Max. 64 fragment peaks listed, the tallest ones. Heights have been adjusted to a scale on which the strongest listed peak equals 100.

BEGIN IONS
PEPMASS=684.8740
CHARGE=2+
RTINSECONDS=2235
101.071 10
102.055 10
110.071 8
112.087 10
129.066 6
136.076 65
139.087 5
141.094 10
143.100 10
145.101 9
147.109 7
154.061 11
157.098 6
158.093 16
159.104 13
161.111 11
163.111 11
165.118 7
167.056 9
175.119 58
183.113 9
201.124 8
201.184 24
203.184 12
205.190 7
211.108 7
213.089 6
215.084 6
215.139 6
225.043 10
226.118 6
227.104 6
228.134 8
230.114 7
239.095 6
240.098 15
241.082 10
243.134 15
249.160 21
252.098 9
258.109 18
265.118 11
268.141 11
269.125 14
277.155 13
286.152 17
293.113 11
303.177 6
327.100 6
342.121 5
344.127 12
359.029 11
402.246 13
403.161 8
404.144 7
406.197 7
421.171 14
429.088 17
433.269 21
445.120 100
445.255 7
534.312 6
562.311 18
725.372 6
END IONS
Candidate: [iTRAQ8plex]-QEYLEVQR
Probability: 99%
Also possible: none in contention
Modifications: an iTRAQ 8-plex tag on the N-terminus
Mass error: -1.3 ppm
Explained intensity: 31%
Cleavages seen: 6 of 7
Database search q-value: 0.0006
Source protein: Hepatocyte growth factor-regulated tyrosine kinase substrate (Hgs, Q9JJ50)
Residues: 521-528
Order taken from the database: L4-E5
Matched peaks:
m/z 101.071: Q immonium
m/z 102.055: E immonium
m/z 112.087: R-NH3 immonium
m/z 136.076: Y immonium
m/z 158.093: y1-NH3
m/z 175.119: y1
m/z 286.152: y2-NH3
m/z 303.177: y2
m/z 402.246: y3
m/z 406.197: int EYL
m/z 433.269: b1
m/z 534.312: a2
m/z 562.311: b2
m/z 725.372: b3

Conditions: The material is from Rattus rattus. Conditions of this sample: material: INS-1E insulinoma cells; strain: INS-1E. Digestion protease: trypsin. Spectra were recorded on LTQ Orbitrap Velos using HCD fragmentation.